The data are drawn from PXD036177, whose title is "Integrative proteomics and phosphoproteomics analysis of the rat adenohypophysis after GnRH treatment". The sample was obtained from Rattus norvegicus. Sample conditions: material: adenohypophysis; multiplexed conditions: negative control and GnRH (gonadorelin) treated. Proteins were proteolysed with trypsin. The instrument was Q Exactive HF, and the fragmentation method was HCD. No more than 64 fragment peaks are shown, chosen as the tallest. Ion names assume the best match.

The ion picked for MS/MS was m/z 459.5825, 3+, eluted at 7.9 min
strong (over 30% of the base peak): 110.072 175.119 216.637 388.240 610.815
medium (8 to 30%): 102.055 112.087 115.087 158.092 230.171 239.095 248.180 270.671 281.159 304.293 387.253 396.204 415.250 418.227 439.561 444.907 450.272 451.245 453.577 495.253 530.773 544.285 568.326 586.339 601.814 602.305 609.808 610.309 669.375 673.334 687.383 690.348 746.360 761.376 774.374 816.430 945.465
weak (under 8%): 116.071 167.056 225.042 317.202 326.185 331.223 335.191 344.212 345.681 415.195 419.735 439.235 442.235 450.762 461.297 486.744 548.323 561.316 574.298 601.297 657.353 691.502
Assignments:
- y1 +R, 175.12
- y2 +R, 331.22
- y3^2 +T, 216.64
- y4 +E, 561.32
- y4^2, 281.16
- y5 +E, 690.35
- y5^2, 345.68
- y6^2 +T, 396.20
- y8^2 +PT, 495.25
- y9^2 +A, 530.77
- b1 +[TMT6plex]-S, 317.20
- b2 +A, 388.24
- b4 +PT, 586.34
- b5 +T, 687.38
- b6 +E, 816.43
- b7 +E, 945.47
- b9^2 +TR, 601.81
- y1-NH3, 158.09
- y4-NH3, 544.29
- y5-NH3, 673.33
- y6-NH3, 774.37
- y8-NH3^2, 486.74
- b4-H2O, 568.33
- b5-H2O, 669.38
- p-H2O^3, 453.58
- immonium E, 102.06
- immonium R-NH3, 112.09
- intact tag, 230.17
Matches: {"[TMT6plex]-SAPTTEETRR": "very high, 99%"}
Theoretical neutral mass: 1375.7258 Da; Intensity explained: 58%; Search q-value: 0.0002; Measured neutral mass: 1375.726 Da; Order not fixed by the main ion series: P3-T4